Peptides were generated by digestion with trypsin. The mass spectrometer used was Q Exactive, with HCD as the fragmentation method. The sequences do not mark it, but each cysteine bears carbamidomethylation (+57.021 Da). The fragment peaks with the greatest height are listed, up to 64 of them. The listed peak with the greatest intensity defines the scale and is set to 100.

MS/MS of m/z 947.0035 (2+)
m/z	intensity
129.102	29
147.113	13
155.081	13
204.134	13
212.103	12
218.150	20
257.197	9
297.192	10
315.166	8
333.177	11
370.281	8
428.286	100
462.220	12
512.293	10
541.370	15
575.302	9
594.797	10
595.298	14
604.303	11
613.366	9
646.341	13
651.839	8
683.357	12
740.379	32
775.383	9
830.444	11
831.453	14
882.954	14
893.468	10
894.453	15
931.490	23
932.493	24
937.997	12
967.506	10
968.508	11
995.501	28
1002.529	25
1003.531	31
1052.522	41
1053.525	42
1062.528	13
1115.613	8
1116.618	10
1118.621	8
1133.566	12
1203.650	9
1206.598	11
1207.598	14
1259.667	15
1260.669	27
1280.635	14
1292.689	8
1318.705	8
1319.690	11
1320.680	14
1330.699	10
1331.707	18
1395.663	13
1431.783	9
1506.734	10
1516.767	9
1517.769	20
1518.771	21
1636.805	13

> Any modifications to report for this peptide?
None to report.

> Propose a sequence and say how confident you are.
KKLQDFASTVEALEEGK
Confidence: secure, 99%

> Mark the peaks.
129.102 (y1-H2O), 147.113 (y1), 204.134 (y2), 257.197 (b2), 315.166 (y3-H2O), 333.177 (y3), 370.281 (b3), 462.220 (y4), 575.302 (y5), 613.366 (b5), 646.341 (y6), 775.383 (y7), 882.954 (y16++), 937.997 (precursor-H2O++), 1002.529 (b9-NH3), 1003.531 (b9-NH3 isotope), 1062.528 (y10), 1118.621 (b10), 1133.566 (y11), 1280.635 (y12), 1318.705 (b12), 1395.663 (y13), 1431.783 (b13), 1636.805 (y15)

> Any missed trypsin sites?
missed=2; after K1 and K2.

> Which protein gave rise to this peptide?
Myosin-11 (MYH11, P35749), residues 1378 to 1394.

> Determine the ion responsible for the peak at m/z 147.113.
m/z 147.113 = y1; the last residue (K), charge 1+.

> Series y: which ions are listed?
y1, y2, y3, y4, y5, y6, y7, y10, y11, y12, y13, y15 and y16.